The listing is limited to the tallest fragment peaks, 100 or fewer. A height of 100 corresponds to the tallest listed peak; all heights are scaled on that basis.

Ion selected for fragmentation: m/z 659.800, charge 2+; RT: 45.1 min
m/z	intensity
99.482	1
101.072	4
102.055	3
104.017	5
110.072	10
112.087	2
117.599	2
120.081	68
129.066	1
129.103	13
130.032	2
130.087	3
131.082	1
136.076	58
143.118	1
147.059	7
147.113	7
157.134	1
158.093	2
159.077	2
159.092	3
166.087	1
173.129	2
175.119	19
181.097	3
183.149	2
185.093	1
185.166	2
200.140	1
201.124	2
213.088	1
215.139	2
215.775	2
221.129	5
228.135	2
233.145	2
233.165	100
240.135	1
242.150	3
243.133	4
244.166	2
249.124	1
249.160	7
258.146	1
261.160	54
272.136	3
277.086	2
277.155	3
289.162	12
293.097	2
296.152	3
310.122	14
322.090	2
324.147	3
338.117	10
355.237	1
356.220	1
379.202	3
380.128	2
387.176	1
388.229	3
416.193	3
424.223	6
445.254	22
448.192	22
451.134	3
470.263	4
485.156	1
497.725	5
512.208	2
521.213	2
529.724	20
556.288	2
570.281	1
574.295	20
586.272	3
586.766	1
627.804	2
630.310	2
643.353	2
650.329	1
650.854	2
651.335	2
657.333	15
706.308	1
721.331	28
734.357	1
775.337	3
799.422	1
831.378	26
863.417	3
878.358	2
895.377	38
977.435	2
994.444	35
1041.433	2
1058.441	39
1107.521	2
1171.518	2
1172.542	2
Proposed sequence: FLYC(pam)M(ox)EGVNR
Assignment confidence: very likely, 90%
Other contenders: none in contention
Modified residues: propionamide on C4 and oxidation on M5 | Chemical formula: C57H87N15O17S2 | Protein match: Ribulose bisphosphate carboxylase large chain (rbcL, P24313) | Position in protein: 222-231 | Stretches of unproven order: none
What each peak is:
  102.06 imm E
  112.09 imm R-NH3
  120.08 imm F
  136.08 imm Y
  158.09 y(1)-NH3
  175.12 y(1)
  233.17 a(2)
  249.16 LY-CO internal
  261.16 b(2)
  272.14 y(2)-NH3
  277.09 M(ox)E internal
  277.16 LY internal
  289.16 y(2)
  310.12 YC(pam)-CO internal
  322.09 C(pam)M(ox) internal
  338.12 YC(pam) internal
  388.23 y(3)
  416.19 y(7)-CH4SO++
  424.22 b(3)
  445.25 y(4)
  448.19 y(7)++
  451.13 C(pam)M(ox)E internal
  485.16 YC(pam)M(ox) internal
  497.73 y(8)-CH4SO++
  521.21 y(8)-NH3++
  529.72 y(8)++
  556.29 y(5)-H2O
  574.30 y(5)
  586.27 y(9)++
  627.80 precursor-CH4SO++
  657.33 y(6)-CH4SO
  721.33 y(6)
  831.38 y(7)-CH4SO
  878.36 y(7)-NH3
  895.38 y(7)
  994.44 y(8)-CH4SO
  1058.44 y(8)
  1107.52 y(9)-CH4SO
  1171.52 y(9)

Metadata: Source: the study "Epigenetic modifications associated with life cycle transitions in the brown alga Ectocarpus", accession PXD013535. Taxonomy: Ectocarpus siliculosus. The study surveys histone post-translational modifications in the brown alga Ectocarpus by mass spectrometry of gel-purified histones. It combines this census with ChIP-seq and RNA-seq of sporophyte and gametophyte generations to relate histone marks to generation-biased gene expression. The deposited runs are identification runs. The protease used was trypsin. Data were collected with HCD fragmentation on Q Exactive HF-X.